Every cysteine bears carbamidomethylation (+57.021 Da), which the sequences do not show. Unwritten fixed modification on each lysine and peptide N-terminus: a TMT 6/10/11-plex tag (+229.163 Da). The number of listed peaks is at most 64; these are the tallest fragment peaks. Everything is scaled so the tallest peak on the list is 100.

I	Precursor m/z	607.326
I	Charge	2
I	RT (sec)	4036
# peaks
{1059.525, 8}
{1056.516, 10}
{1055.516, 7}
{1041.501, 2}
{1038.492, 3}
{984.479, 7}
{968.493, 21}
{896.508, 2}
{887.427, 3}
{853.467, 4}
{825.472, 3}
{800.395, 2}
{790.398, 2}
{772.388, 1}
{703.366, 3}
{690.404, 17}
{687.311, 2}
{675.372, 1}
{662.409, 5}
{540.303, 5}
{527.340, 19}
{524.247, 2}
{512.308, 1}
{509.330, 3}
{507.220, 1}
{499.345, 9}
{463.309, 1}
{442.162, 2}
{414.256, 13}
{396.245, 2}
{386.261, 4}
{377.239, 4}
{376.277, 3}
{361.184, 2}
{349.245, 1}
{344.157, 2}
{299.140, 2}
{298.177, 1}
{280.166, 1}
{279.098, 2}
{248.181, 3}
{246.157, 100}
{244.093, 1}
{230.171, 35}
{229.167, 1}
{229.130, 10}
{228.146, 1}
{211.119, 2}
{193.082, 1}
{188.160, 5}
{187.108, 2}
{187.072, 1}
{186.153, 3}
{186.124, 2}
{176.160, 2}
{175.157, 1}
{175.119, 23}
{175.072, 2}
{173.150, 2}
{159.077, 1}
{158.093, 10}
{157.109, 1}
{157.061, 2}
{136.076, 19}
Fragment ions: 175.12 y(1)+, 246.16 y(2)+, 361.18 y(3)+, 524.25 y(4)+, 687.31 y(5)+, 344.16 y(5)++, 800.40 y(6)+, 887.43 y(7)+, 414.26 b(2)+, 527.34 b(3)+, 690.40 b(4)+, 853.47 b(5)+, 968.49 b(6)+, 157.11 y(1)-H2O+, 158.09 y(1)-NH3+, 228.15 y(2)-H2O+, 229.13 y(2)-NH3+, 507.22 y(4)-NH3+, 396.25 b(2)-H2O+, 509.33 b(3)-H2O+, 386.26 a(2)+, 499.35 a(3)+, 662.41 a(4)+, 825.47 a(5)+, 159.08 int DA-CO, 187.07 int DA, 279.10 int YD, 442.16 int YYD, 136.08 imm. Y, 230.17 cleaved tag
Assignment: PSLYYDAR 99%
Chemical formula: C53[13C]4H85N12[15N]O16; Explained intensity: 77%; Bonds covered: 7 of 7; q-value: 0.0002; Protein: NADH dehydrogenase [ubiquinone] 1 beta subcomplex subunit 5, mitochondrial (Ndufb5, Q9CQH3); Taxon: Mus musculus; Residues whose order the peaks leave open: none

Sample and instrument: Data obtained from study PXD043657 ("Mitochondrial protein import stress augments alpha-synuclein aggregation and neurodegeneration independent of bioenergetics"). The biological source of the sample is Mus musculus. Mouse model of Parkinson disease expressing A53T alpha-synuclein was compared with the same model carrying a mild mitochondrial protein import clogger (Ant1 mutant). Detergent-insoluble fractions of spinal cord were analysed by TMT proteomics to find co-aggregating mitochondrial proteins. Experimental condition: material: spinal cord, Triton X-100 insoluble fraction; extract: 0.5% Triton X-100 insoluble fraction. Proteins were cut into peptides with trypsin. Source instrument: Orbitrap Fusion Lumos.